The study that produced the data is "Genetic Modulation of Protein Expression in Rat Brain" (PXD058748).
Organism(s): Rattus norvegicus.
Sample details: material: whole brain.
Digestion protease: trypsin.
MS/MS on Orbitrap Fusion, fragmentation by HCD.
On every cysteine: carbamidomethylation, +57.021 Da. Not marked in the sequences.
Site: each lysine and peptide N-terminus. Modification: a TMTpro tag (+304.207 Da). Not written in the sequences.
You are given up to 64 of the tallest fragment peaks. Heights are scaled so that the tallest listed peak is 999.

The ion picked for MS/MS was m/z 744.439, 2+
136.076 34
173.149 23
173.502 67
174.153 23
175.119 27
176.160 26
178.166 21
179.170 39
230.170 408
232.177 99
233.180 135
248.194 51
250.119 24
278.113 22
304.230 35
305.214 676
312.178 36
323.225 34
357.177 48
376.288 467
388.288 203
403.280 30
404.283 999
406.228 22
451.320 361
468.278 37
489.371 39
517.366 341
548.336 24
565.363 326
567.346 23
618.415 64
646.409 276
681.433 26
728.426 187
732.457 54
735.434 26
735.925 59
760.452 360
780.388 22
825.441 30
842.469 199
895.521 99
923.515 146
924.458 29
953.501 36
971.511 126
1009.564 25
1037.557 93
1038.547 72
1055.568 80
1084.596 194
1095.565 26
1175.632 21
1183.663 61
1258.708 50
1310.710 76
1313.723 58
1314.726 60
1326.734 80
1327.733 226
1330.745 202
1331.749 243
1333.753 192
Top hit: VLENYNK
Match probability: 0.99
PTMs: only the fixed ones
Theoretical neutral mass: 1486.8641 Da
Bonds covered: 6 of 6
From protein: Diacylglycerol lipase-alpha (Dagla, Q5YLM1)
Protein's organism: Rattus norvegicus
Neutral mass: 1486.863 Da
Stretches of unproven order: none
Labelled peaks: 404.283 b1, 305.214 intact tag, 376.288 a1, 451.320 y1, 760.452 b4, 517.366 b2, 565.363 y2, 646.409 b3, 842.469 y4, 1084.596 y6, 728.426 y3, 923.515 b5, 971.511 y5, 895.521 a5, 1037.557 b6, 618.415 a3, 735.925 precursor-NH3++, 732.457 a4, 357.177 int LEN, 489.371 a2, 953.501 y5-H2O, 136.076 Imm-Y, 825.441 y4-NH3, 735.434 precursor-H2O++, 1009.564 a6, 250.119 int NY-CO, 548.336 y2-NH3, 278.113 int NY